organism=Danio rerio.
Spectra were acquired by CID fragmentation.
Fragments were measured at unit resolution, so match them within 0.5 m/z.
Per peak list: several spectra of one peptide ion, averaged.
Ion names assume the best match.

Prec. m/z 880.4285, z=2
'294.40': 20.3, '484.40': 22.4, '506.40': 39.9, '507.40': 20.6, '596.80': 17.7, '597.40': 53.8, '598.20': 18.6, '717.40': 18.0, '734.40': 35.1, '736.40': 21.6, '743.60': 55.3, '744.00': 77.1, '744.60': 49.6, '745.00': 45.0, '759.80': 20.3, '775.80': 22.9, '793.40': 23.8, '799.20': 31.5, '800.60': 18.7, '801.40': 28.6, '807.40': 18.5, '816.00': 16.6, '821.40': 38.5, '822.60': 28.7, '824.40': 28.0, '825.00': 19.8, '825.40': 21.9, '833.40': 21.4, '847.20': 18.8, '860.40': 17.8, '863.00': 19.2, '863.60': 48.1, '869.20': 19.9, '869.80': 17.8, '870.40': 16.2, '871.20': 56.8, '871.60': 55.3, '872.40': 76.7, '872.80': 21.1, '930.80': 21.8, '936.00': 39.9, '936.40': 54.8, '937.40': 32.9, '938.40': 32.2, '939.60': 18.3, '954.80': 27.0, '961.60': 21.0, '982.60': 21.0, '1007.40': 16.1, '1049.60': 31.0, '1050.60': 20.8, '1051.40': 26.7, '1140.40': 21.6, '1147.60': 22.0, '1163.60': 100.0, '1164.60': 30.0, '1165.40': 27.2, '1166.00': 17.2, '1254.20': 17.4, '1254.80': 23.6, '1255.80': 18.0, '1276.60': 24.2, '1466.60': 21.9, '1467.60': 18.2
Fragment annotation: 294.40 = y2; 484.40 = b5; 506.40 = y4; 597.40 = b6; 717.40 = y6-NH3; 734.40 = y6; 744.00 = y13(2+); 801.40 = y14(2+); 807.40 = b8-NH3; 821.40 = y7; 824.40 = b8; 871.20 = precursor-H2O(2+); 872.40 = precursor-NH3(2+); 936.40 = y8; 937.40 = y8 13C; 1049.60 = y9; 1050.60 = y9 13C; 1163.60 = y10; 1164.60 = y10 13C; 1254.80 = b12; 1255.80 = b12 13C; 1276.60 = y11; 1466.60 = b14; 1467.60 = b14 13C
Leading candidate: SADPLINLDSNNPDFK (confidence 99%)
Calculated monoisotopic mass: 1758.8424 Da
Bonds covered: 10 of 15
Order not fixed by the main ion series: S1-A2, P4-L5, P13-D14, F15-K16